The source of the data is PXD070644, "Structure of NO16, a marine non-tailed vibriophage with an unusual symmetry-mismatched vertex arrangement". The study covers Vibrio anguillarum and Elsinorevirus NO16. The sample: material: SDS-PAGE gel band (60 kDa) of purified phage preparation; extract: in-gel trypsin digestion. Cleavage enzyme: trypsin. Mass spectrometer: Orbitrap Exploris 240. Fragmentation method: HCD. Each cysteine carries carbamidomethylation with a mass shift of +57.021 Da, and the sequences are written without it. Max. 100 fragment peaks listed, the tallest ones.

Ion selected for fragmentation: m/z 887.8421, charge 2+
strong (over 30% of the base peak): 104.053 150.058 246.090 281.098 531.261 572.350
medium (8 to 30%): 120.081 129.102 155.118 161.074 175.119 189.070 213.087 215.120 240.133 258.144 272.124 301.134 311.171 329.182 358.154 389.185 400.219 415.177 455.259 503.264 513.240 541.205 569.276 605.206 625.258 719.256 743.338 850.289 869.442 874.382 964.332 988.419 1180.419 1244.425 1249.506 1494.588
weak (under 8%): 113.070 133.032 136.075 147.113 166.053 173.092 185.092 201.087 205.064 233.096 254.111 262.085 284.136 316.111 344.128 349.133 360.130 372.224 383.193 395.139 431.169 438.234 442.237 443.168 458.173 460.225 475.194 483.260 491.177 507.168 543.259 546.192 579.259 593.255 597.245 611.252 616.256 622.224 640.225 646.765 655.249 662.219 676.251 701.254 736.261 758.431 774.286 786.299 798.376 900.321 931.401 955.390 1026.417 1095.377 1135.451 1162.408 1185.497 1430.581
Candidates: {"KEAAMPDMGGM[+15.9949]GGMGGMM": "99%"}
Calculated monoisotopic mass: 1773.6687 Da
Mass error: +0.6 ppm
Intensity explained: 49%
Cleavages seen: 13 of 17
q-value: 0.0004
From protein: Chaperonin GroEL (groL, A0ABD4KMS5)
Protein positions: 527-544
Organism: Vibrio anguillarum
Peak annotations:
104.05	immonium M
150.06	y1
240.13	b2-H2O
246.09	int(MGG)
258.14	b2
262.09	int(GGM[+15.9949])
272.12	int(EAA)
281.10	y2
311.17	b3-H2O
329.18	b3
344.13	int(MPD)
372.22	a4
383.19	b4-NH3
395.14	y4
400.22	b4
458.17	int(PDMGG)
503.26	a5
531.26	b5
605.21	int(PDMGGM[+15.9949])
616.26	b13-H2O^2+
625.26	b13^2+
640.23	y7
743.34	b7
874.38	b8
931.40	b9
988.42	b10
1135.45	b11
1180.42	y13-CH4SO
1185.50	b13-CH4SO
1244.43	y13
1249.51	b13
1430.58	b16-CH4SO
1494.59	b16